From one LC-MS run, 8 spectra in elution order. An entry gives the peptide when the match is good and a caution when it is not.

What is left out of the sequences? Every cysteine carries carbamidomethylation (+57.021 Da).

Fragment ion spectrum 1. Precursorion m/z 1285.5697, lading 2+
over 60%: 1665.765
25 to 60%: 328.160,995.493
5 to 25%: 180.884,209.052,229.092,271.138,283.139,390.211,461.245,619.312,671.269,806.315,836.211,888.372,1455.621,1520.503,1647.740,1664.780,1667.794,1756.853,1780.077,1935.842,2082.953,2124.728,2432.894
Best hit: NNVCFGGGVPIGGACN(deam)SFAAGTATNR
Est. probability: 90%
Next best: nothing close
Peak assignments: y3 = 390.211; y4 = 461.245; y6 = 619.312; y10 = 995.493; y15 = 1455.621; y17 = 1665.765; y22 = 2082.953; b2 = 229.092; b3 = 328.160; b8 = 806.315; y17-H2O = 1647.740; b9-NH3 = 888.372; GGGV internal = 271.138

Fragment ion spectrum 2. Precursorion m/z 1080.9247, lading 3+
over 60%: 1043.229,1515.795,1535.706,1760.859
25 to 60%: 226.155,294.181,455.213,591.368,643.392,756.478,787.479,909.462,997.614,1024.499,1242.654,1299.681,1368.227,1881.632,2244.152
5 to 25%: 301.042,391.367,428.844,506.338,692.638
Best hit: LPPVVHLAAVPTGVKPKPEAVDDYEEIVTR with an M+1 precursor
Est. probability: 90%
Next best: nothing close
Peak assignments: y7 = 909.462; y8 = 1024.499; y13 = 1535.706; y15 = 1760.859; y23²⁺ = 1242.654; b5 = 506.338; b6 = 643.392; b7 = 756.478; b10 = 997.614; b26-NH3²⁺ = 1368.227; KP internal = 226.155; PPV internal = 294.181

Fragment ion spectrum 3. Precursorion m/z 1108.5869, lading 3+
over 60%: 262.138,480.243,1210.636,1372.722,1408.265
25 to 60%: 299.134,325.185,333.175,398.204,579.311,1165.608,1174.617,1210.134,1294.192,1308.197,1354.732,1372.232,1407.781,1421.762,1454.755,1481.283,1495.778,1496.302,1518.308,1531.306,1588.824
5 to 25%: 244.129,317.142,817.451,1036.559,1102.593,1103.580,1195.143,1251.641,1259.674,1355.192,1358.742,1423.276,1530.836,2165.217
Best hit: SQTVAQTAPGARPPIRPLTEFEAPVQVFADK with an M+2 precursor
Est. probability: 60%
Next best: SQTVAQTAPGARPPIRPLTEFEAPVQ(deam)VFADK with an M+1 precursor (30%)
A deamidated peptide is hard to tell from a heavier isotope of the unmodified one.
Peak assignments (first sequence): y2 = 262.138; y3 = 333.175; y4 = 480.243; y5 = 579.311; y10 = 1103.580; b3 = 317.142; b20²⁺ = 1036.559; b22²⁺ = 1174.617; b23²⁺ = 1210.134; b25²⁺ = 1308.197; b26²⁺ = 1372.232; b27²⁺ = 1421.762; y2-H2O = 244.129; y23-NH3²⁺ = 1259.674; b3-H2O = 299.134; b4-H2O = 398.204; b22-H2O²⁺ = 1165.608; PVQ internal = 325.185; b23²⁺+i = 1210.636; b26²⁺+i = 1372.722

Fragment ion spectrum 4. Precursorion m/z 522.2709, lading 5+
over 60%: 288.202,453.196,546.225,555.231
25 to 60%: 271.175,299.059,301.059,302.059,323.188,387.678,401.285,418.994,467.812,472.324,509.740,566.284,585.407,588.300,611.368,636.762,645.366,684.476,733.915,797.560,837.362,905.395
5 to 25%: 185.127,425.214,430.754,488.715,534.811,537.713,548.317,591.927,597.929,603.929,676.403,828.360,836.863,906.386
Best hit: EEAERHQNDYLGTEHLVLAILR with an M+1 precursor
Est. probability: 90%
Next best: nothing close
Peak assignments: y2 = 288.202; y3 = 401.285; y4 = 472.324; y5 = 585.407; y6 = 684.476; y7 = 797.560; y8²⁺ = 467.812; y11²⁺ = 611.368; b9²⁺ = 555.231; b10²⁺ = 636.762; b14²⁺ = 836.863; b15²⁺ = 905.395; b15³⁺ = 603.929; y2-NH3 = 271.175; b8-H2O²⁺ = 488.715; b9-H2O²⁺ = 546.225; LA internal = 185.127; b14²⁺+i = 837.362

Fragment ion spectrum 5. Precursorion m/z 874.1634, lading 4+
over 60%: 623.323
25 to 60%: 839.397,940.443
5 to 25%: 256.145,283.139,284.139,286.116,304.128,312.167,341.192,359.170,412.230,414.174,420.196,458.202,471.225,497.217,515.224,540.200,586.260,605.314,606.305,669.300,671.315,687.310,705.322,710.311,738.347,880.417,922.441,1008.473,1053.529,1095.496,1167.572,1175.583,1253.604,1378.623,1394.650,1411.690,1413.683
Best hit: AGTW(ox)TATPWSGAGLAVHTGEDPFNITTDPNAHGK
Est. probability: 20%
Next best: AGTW(ox)TATPWSGAGIAVHTGEDPFNITTDPNAHGK (20%); something else (60%)
These differ only by I and L, which have the same mass.
Peak assignments (first sequence): y3 = 341.192; y4 = 412.230; y6 = 623.323; y6²⁺ = 312.167; y7 = 738.347; y8 = 839.397; y9 = 940.443; y10 = 1053.529; y11 = 1167.572; y13 = 1411.690; y25²⁺ = 1253.604; b7 = 705.322; y6-NH3 = 606.305; y9-H2O = 922.441; y13-NH3 = 1394.650; b4-H2O = 414.174; b5-H2O = 515.224; b6-H2O = 586.260; b7-H2O = 687.310; PW-CO internal = 256.145; PNA internal = 283.139; PW internal = 284.139; TW(ox)-H2O internal = 286.116; TW(ox) internal = 304.128; PFN internal = 359.170; PNAH internal = 420.196

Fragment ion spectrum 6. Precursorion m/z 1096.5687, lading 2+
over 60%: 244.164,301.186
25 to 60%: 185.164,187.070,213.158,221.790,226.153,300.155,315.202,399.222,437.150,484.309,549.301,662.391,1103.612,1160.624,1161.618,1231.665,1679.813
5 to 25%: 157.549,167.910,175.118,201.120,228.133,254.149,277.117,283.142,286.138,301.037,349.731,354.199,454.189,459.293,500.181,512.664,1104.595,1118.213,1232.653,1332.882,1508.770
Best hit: LVEGIGDFEAGPGSTVLSFAPK with an M+1 precursor
Est. probability: 90%
Next best: nothing close
Peak assignments: y2 = 244.164; y3 = 315.202; y5 = 549.301; y6 = 662.391; y11 = 1103.612; y12 = 1160.624; y13 = 1231.665; y17 = 1679.813; b2 = 213.158; b4 = 399.222; y2-H2O = 226.153; a2 = 185.164; EG internal = 187.070; TV internal = 201.120; GIG internal = 228.133; FE internal = 277.117; VEG internal = 286.138; EGI internal = 300.155; y12+i = 1161.618

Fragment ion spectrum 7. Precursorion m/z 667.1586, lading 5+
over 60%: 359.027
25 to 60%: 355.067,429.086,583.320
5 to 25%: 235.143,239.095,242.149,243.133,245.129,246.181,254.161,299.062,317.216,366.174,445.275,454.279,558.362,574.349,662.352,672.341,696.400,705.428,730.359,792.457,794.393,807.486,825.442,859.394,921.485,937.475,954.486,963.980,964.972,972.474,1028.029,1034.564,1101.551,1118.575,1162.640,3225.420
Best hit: RPSIELEEFKGGDEEPLKLQLESFLQAVK with an M+2 precursor
Est. probability: 99%
Next best: nothing close
Peak assignments: y2 = 246.181; y3 = 317.216; y4 = 445.275; y5 = 558.362; y6 = 705.428; y7 = 792.457; y10 = 1162.640; y14²⁺ = 807.486; b2 = 254.161; b4 = 454.279; b5 = 583.320; b6 = 696.400; b7 = 825.442; b8 = 954.486; b9 = 1101.551; b12²⁺ = 672.341; b14²⁺ = 794.393; b17²⁺ = 963.980; b18²⁺ = 1028.029; b8-NH3 = 937.475; LQ internal = 242.149; IE internal = 243.133

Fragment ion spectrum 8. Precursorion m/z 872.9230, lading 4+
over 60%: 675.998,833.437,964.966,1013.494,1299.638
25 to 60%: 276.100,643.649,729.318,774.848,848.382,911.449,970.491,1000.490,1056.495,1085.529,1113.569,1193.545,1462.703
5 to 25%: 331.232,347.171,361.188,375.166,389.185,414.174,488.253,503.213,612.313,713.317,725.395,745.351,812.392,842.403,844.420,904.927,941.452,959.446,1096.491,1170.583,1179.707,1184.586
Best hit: SGMIVVFHELGEYPPGGYQELVDHPEEFLAK with an M+1 precursor
Est. probability: 90%
Next best: nothing close
Peak assignments: y3 = 331.232; y7 = 833.437; y8 = 970.491; y9 = 1085.529; y10 = 1184.586; y17²⁺ = 964.966; y17³⁺ = 643.649; y18²⁺ = 1013.494; y18³⁺ = 675.998; b3 = 276.100; b4 = 389.185; b5 = 488.253; b9 = 1000.490; b10 = 1113.569; b11 = 1170.583; b12 = 1299.638; b13 = 1462.703; a4 = 361.188; PGGY internal = 375.166; FHE internal = 414.174; PEEF internal = 503.213

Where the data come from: The sample material stems from Nitrospira moscoviensis. Sample details: run type: fraction series; strain: M-1; genome: NZ_CP011801.1; material: cells; medium: NOB mineral salts medium with nitrite; setting: membrane bioreactor, steady state; extract: soluble protein fraction, high pH reversed-phase fractionated; fraction: high pH fraction 6. The sample was digested using trypsin. Instrument: Q Exactive.